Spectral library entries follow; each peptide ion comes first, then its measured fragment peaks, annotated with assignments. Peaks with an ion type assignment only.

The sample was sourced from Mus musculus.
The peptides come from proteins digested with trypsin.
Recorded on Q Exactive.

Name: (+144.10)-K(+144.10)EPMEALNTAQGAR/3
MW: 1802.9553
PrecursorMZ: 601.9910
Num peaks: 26
145.109 71 cleaved tag
158.092 14 y(1)-NH3
175.119 62 y(1)
209.157 8 b(1)^2+
246.157 10 y(2)
273.678 24 b(2)^2+
303.177 15 y(3)
322.204 70 b(3)^2+
387.725 45 b(4)^2+
414.208 11 y(4)-NH3
431.236 35 y(4)
451.244 9 y(9)^2+
452.245 100 b(5)^2+
478.760 9 b(6)-H2O^2+
487.765 86 b(6)^2+
502.277 37 y(5)
546.349 23 b(2)
700.335 20 y(7)-NH3
717.364 80 y(7)
746.452 8 a(4)
774.445 13 b(4)
830.452 34 y(8)
901.484 27 y(9)
903.485 29 b(5)
974.527 24 b(6)
1030.527 15 y(10)
Certainty: confident

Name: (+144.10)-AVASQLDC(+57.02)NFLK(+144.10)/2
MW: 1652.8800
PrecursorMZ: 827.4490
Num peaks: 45
101.071 5 Imm-Q
120.081 7 Imm-F
133.043 4 Imm-C(cam)
145.109 51 cleaved tag
188.151 31 a(1)
216.098 7 SQ internal
216.146 77 b(1)
242.150 4 QL internal
275.081 9 C(+57.02)N internal
276.065 7 DC(+57.02) internal
287.220 23 a(2)
291.215 100 y(1)
315.215 52 b(2)
329.182 4 SQL internal
358.258 10 a(3)
386.252 53 b(3)
390.108 7 DC(+57.02)N internal
404.299 50 y(2)
422.149 7 C(+57.02)NF internal
444.209 4 SQLD internal
445.290 5 a(4)
455.274 24 b(4)-H2O
473.284 18 b(4)
537.176 7 DC(+57.02)NF internal
551.368 27 y(3)
573.349 4 a(5)
583.332 20 b(5)-H2O
601.342 21 b(5)
648.384 4 y(4)-NH3
665.410 13 y(4)
714.431 9 b(6)
808.417 8 y(5)-NH3
825.442 33 y(5)
829.455 14 b(7)
923.442 3 y(6)-NH3
940.469 22 y(6)
989.484 3 b(8)
1053.554 13 y(7)
1103.528 6 b(9)
1164.589 7 y(8)-NH3
1181.615 5 y(8)
1251.623 5 y(9)-NH3
1268.644 11 y(9)
1339.680 12 y(10)
1438.747 5 y(11)
Certainty: confident

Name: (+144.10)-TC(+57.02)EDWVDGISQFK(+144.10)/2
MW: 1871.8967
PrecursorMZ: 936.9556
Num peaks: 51
101.071 2 Imm-Q
120.081 7 Imm-F
133.043 2 Imm-C(cam)
143.117 3 GI-CO internal
145.108 23 cleaved tag
159.092 7 Imm-W
171.112 2 GI internal
216.098 6 SQ internal
218.161 27 a(1)
240.133 2 GIS-H2O internal
246.157 18 b(1)
258.144 3 GIS internal
262.085 3 C(+57.02)E-CO internal
272.123 2 VDG internal
274.119 2 DW-CO internal
286.139 3 DGI internal
290.079 4 C(+57.02)E internal
291.215 55 y(1)
302.113 3 DW internal
378.192 7 a(2)
387.096 2 C(+57.02)ED-H2O internal
388.177 3 b(2)-H2O
401.182 2 DWV internal
405.107 10 C(+57.02)ED internal
406.188 12 b(2)
438.283 58 y(2)
507.235 12 a(3)
535.230 22 b(3)
548.332 6 y(3)-H2O
549.317 14 y(3)-NH3
566.341 7 y(3)
591.185 2 C(+57.02)EDW internal
632.247 9 b(4)-H2O
635.365 5 y(4)-H2O
636.351 2 y(4)-NH3
650.257 100 b(4)
653.374 36 y(4)
766.458 4 y(5)
805.472 2 y(6)-H2O
806.452 2 y(6)-NH3
808.341 14 a(5)
818.330 2 b(5)-H2O
823.479 27 y(6)
836.335 17 b(5)
920.497 2 y(7)-H2O
921.485 3 y(7)-NH3
1032.422 2 b(7)-H2O
1037.576 6 y(8)
1050.433 7 b(7)
1107.455 5 b(8)
1223.650 4 y(9)
Certainty: confident

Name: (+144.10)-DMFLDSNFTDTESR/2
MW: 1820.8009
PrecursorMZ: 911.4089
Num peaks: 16
120.081 37 Imm-F
145.109 100 cleaved tag
158.092 17 y(1)-NH3
175.119 77 y(1)
260.136 67 b(1)
262.151 38 y(2)
363.182 17 a(2)
391.175 43 b(2)
492.242 51 y(4)
510.250 43 a(3)
538.248 24 b(3)
651.337 11 b(4)
766.359 14 b(5)
1056.460 41 y(9)
1171.498 17 y(10)
1284.572 17 y(11)
Certainty: confident

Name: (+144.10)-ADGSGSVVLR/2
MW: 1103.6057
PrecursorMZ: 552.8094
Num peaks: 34
112.087 5 Imm-R-NH3
145.108 46 cleaved tag
158.092 16 y(1)-NH3
175.119 87 y(1)
188.151 15 a(1)
213.160 3 VL internal
216.145 15 b(1)
271.176 17 y(2)-NH3
288.202 7 y(2)
331.174 30 b(2)
370.246 5 y(3)-NH3
379.208 3 y(8)-NH3^2+
387.272 4 y(3)
447.233 4 a(4)
457.215 4 b(4)-H2O
475.225 6 b(4)
532.247 6 b(5)
543.805 12 precursor-H2O^2+
573.374 3 y(5)
591.288 5 a(6)
601.270 19 b(6)-H2O
619.280 34 b(6)
630.393 14 y(6)
690.356 5 a(7)
700.338 23 b(7)-H2O
717.425 12 y(7)
718.350 33 b(7)
756.438 4 y(8)-H2O
774.447 100 y(8)
817.419 22 b(8)
871.467 5 y(9)-H2O
872.455 4 y(9)-NH3
889.474 65 y(9)
930.498 5 b(9)
Certainty: confident